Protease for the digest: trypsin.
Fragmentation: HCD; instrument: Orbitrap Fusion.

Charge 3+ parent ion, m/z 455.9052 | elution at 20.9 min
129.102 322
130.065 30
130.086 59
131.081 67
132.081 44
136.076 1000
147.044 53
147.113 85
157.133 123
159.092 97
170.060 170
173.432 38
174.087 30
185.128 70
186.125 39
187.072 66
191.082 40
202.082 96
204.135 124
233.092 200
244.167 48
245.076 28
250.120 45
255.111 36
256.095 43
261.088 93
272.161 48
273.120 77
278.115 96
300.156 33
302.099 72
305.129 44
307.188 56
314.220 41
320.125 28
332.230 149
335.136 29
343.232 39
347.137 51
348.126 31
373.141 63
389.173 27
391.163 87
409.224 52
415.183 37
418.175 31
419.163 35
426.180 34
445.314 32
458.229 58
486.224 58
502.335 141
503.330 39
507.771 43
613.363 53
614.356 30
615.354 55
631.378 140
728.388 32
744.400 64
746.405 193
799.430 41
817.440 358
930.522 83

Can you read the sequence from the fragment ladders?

For the precursor at m/z 455.9052 in charge state 3+, the neutral mass is 1364.694 Da.

y ions read from the C-terminal end; the starting point is water plus a proton (19.018):
y1 147.113: +128.095 = K
y2 204.135: +57.022 = G
y3 332.230: +128.095 = K
y4 445.314: +113.084 = L/I
y5 502.335: +57.021 = G
y6 631.378: +129.043 = E
y7 746.405: +115.027 = D
y8 817.440: +71.035 = A
y9 930.522: +113.082 = L/I
From the final y ion to the full peptide (MH+): 435.18 = unidentified residues

Combined: <gap 435.18>LADEGLKGK. These steps give only the mass of each gap. Leu and Ile weigh the same, so both are written L.

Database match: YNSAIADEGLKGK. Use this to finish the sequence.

435.18 = YNSA (calculated 435.175)
Peptide mass: 1364.694 Da (calculated).

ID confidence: firm, 99%
Peak identities:
y1-H2O: 129.10
y1-NH3: 130.09
immonium Y: 136.08
y1: 147.11
int. AI-CO: 157.13
int. NS-CO: 174.09
int. AI: 185.13
y2-H2O: 186.13
int. AD: 187.07
int. NS: 202.08
y2: 204.14
int. DE: 245.08
a2: 250.12
int. NSA-H2O: 255.11
b2-NH3: 261.09
int. SAI: 272.16
int. NSA: 273.12
b2: 278.12
int. IAD: 300.16
int. DEG: 302.10
y6-H2O++: 307.19
y3-H2O: 314.22
y3: 332.23
b3-H2O: 347.14
y8++: 409.22
int. DEGL: 415.18
b4-H2O: 418.18
y4: 445.31
y5: 502.34
y6-H2O: 613.36
y6-NH3: 614.36
y6: 631.38
y7-H2O: 728.39
y7: 746.41
y8-H2O: 799.43
y8: 817.44
y9: 930.52